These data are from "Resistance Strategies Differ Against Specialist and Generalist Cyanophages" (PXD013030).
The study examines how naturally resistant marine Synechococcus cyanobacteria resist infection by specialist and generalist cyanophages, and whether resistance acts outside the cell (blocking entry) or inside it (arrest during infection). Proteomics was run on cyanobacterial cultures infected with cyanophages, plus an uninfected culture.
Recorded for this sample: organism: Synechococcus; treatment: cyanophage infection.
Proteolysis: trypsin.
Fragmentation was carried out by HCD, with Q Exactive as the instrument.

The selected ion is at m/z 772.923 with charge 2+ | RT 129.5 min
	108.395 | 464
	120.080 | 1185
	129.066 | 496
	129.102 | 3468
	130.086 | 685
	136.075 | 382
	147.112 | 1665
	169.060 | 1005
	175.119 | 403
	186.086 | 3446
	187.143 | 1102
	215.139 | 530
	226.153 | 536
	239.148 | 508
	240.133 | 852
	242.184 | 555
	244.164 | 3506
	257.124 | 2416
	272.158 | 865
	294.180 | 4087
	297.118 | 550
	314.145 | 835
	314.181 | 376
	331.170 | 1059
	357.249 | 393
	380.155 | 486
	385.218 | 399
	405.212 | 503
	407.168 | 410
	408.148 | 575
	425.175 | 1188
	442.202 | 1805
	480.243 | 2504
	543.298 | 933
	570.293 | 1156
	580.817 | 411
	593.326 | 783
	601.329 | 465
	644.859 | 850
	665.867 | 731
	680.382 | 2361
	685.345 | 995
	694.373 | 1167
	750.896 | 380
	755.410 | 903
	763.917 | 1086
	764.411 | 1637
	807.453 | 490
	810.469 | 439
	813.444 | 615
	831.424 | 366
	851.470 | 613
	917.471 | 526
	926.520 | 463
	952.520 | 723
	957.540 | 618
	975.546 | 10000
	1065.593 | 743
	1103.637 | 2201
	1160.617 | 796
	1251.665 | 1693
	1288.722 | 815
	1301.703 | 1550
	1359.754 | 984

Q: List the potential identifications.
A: GQAGQKPALTIGEFK
Certainty: 0.99

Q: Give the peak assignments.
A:
| m/z | ion |
|---|---|
| 147.112 | y1 |
| 294.180 | y2 |
| 480.243 | y4 |
| 593.326 | y5 |
| 694.373 | y6 |
| 807.453 | y7 |
| 975.546 | y9 |
| 1103.637 | y10 |
| 1288.722 | y12 |
| 644.859 | y12++ |
| 1359.754 | y13 |
| 680.382 | y13++ |
| 186.086 | b2 |
| 257.124 | b3 |
| 314.145 | b4 |
| 442.202 | b5 |
| 570.293 | b6 |
| 851.470 | b9 |
| 952.520 | b10 |
| 1065.593 | b11 |
| 1251.665 | b13 |
| 129.102 | y1-H2O |
| 130.086 | y1-NH3 |
| 405.212 | y3-H2O |
| 957.540 | y9-H2O |
| 169.060 | b2-NH3 |
| 297.118 | b4-NH3 |
| 425.175 | b5-NH3 |
| 763.917 | precursor-H2O++ |
| 764.411 | precursor-NH3++ |
| 129.066 | internal AG |
| 226.153 | internal KP |
| 314.181 | internal GQK |
| 385.218 | internal AGQK |
| 120.080 | immonium F |
Probable co-eluting peptide: TIGIYAIKPSAADPK/2 at m/z 772.94, with b2 215.139, y2 244.164, b3 272.158, y7 685.345, y8 813.444, y9 926.520, b13 1301.703